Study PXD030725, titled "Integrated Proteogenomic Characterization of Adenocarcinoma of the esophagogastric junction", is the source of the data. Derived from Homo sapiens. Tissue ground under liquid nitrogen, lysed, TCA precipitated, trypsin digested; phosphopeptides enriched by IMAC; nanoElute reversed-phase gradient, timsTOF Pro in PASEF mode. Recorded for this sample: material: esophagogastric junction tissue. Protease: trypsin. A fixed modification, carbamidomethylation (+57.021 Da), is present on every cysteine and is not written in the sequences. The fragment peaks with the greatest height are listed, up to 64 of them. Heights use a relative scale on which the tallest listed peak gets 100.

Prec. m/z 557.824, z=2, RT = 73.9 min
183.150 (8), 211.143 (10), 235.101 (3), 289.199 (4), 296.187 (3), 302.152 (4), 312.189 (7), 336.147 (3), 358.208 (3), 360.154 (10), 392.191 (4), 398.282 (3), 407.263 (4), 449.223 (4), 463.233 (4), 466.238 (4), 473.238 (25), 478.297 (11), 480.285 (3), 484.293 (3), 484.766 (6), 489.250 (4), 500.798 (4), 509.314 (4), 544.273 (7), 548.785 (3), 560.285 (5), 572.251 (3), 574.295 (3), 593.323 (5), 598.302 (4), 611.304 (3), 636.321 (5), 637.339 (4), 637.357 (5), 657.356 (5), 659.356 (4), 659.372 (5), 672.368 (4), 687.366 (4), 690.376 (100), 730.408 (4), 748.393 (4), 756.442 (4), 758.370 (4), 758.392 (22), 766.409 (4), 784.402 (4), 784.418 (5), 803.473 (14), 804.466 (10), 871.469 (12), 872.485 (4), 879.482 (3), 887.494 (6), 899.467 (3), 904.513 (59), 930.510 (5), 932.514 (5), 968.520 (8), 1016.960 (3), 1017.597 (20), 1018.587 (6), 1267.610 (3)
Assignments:
y4 478.297
y5 +D 593.323
y6 +P 690.376
y7 +L 803.473
y8 +T 904.513
y9 +L 1017.597
b2 +PL 211.143
b3 +T 312.189
b6 +LPD 637.357
b7 +F 784.418
y6-H2O 672.368
y8-NH3 887.494
y9-NH3++ 500.798
b4-H2O 407.263
b7-H2O 766.409
b8-H2O 879.482
a2 183.150
int. PDF 360.154
int. LPDF 473.238
int. PDFLA 544.273
First choice: PLTLPDFLAK - 99%
Monoisotopic mass: 1113.6434 Da; Intensity explained: 60%; Cleavages seen: 7 of 9; Protein match: Adenosine deaminase (ADA, P00813); Protein positions: 55-64; Taxon: Homo sapiens; Precursor neutral mass: 1113.633 Da; Order not shown by the fragments: L8-K10